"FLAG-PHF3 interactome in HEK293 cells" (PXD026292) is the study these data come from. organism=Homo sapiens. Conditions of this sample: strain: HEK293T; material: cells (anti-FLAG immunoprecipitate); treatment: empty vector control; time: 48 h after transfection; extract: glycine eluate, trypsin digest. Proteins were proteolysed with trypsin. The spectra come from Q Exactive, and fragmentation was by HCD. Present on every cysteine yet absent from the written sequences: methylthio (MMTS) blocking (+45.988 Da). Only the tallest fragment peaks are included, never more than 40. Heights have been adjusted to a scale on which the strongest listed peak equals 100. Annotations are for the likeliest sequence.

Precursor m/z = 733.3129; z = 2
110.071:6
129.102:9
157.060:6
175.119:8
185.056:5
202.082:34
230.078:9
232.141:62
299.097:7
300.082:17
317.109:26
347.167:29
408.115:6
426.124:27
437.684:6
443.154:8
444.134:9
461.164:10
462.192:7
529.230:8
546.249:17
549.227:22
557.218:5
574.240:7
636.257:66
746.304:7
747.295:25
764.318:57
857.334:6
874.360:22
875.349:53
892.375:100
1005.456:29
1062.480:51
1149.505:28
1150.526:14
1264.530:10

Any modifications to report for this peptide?
No, none.

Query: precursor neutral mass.
Neutral mass: 1464.611 Da; formula: (m/z − 1.00728) × 2.

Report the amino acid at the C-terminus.
R = arginine.

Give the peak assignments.
y1 175.119 | y2 232.141 | y3 347.167 | y4 462.192 | y5 549.227 | y6 636.257 | y7 764.318 | y8 892.375 | y9 1005.456 | y10 1062.480 | y11 1149.505 | y12 1264.530 | b2 202.082 | b3 317.109 | b5 461.164 | b6 574.240 | y7-H2O 746.304 | y7-NH3 747.295 | y8-H2O 874.360 | y8-NH3 875.349 | y8-H2O++ 437.684 | b2-NH3 185.056 | b3-H2O 299.097 | b3-NH3 300.082 | b5-H2O 443.154 | b5-NH3 444.134 | b6-NH3 557.218 | a6 546.249 | int ND 230.078

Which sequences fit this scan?
  SNDSGIQQSSDDGR: near certain, 99%

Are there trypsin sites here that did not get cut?
No site was missed.

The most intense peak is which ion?
The ion y8 accounts for m/z 892.375: the last 8 residues (QQSSDDGR), charge 1+.

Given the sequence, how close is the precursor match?
With a calculated m/z of 733.3111, the error comes to +2.4 ppm.